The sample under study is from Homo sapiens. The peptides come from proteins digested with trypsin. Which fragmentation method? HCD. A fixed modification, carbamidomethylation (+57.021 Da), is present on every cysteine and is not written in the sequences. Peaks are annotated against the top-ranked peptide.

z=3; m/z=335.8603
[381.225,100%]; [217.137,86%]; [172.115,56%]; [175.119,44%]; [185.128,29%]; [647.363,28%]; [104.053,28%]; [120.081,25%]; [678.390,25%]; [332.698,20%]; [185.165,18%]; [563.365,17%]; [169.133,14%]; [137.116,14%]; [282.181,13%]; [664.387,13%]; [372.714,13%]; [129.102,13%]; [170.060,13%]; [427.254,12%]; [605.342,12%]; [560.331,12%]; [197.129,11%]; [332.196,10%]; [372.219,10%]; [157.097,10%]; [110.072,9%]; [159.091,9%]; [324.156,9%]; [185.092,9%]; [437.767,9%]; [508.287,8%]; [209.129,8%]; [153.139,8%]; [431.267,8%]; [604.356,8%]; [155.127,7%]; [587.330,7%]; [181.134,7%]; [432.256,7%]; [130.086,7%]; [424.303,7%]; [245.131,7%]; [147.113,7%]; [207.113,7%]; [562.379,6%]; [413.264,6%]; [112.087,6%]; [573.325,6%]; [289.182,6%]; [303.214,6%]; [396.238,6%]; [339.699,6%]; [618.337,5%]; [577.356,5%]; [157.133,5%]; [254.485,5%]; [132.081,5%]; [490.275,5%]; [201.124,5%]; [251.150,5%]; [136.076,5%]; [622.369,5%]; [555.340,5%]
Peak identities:
y1 +R	175.119
y4 +FVR	577.356
y4²⁺	289.182
y5 +S	664.387
y5²⁺	332.698
y6²⁺ +P	381.225
y6³⁺	254.485
y7²⁺ +L	437.767
b2 +ML	245.131
y3-NH3	413.264
y4-NH3	560.331
y5-NH3	647.363
y6-H2O²⁺	372.219
y6-NH3²⁺	372.714
a2	217.137
internal PS-CO	157.097
internal PS	185.092
internal SFVR	490.275
internal PSFVR	587.330
M immonium	104.053
R-NH3 immonium	112.087
F immonium	120.081
Peptide matches:
#1 MLPSFVRR - 99%
Mods: none; Formula: C45H76N14O10S; Calculated mass: 1004.5590 Da; Explained intensity: 51%; Backbone bonds with an ion: 5 of 7; Order taken from the database: F5-R7